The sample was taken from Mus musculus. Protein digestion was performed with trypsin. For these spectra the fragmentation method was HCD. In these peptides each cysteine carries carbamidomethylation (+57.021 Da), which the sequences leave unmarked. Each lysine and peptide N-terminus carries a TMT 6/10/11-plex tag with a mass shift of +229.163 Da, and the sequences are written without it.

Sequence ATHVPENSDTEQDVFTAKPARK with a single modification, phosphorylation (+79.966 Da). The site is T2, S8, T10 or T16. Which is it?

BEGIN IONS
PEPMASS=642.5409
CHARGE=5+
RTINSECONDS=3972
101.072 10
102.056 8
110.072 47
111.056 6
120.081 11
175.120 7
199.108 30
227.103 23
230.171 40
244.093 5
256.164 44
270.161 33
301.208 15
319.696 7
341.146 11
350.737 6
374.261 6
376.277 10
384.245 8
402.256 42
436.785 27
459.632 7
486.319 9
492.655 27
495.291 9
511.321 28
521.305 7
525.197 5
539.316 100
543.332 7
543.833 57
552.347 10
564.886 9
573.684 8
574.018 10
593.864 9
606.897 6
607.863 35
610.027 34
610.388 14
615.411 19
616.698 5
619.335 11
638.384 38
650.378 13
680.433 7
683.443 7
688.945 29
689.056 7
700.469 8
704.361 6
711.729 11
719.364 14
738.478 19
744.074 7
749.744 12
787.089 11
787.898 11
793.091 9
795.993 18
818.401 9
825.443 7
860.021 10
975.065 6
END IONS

It is on S8, making the peptide ATHVPENS(+79.97)DTEQDVFTAKPARK. The modification must be on S8, not on T10, to fit y13^3+ at 650.378 and y13^2+ at 975.065. Fits S8, not T2: b2 at 402.256, b3 at 539.316 and b4 at 638.384. The observation of y9^3+ at 492.655, y8^2+ at 688.945 and y9^2+ at 738.478 is consistent with S8 and inconsistent with T16.

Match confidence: 0.90
Close rivals: ATHVPENSDT(+79.97)EQDVFTAKPARK, 0.10
Peak assignments for the leading candidate: immonium Q (101.072), immonium E (102.056), immonium H (110.072), immonium F (120.081), PE-CO internal (199.108), PE internal (227.103), whole tag (230.171), EN internal (244.093), b3^2+ (270.161), b1 (301.208), b4^2+ (319.696), PEN internal (341.146), y4^2+ (350.737), a2 (374.261), y1 (376.277), b2-H2O (384.245), b2 (402.256), y8^3+ (459.632), y9^3+ (492.655), a3 (511.321), b3-H2O (521.305), b3 (539.316), y6^2+ (564.886), y11^3+ (573.684), y11^3+ isotope (574.018), y7-NH3^2+ (606.897), a4 (610.388), y7^2+ (615.411), y12^3+ (616.698), b4 (638.384), y13^3+ (650.378), y8-NH3^2+ (680.433), y4-NH3 (683.443), y8^2+ (688.945), y4 (700.469), y9^2+ (738.478), y10^2+ (795.993), y11^2+ (860.021), y13^2+ (975.065)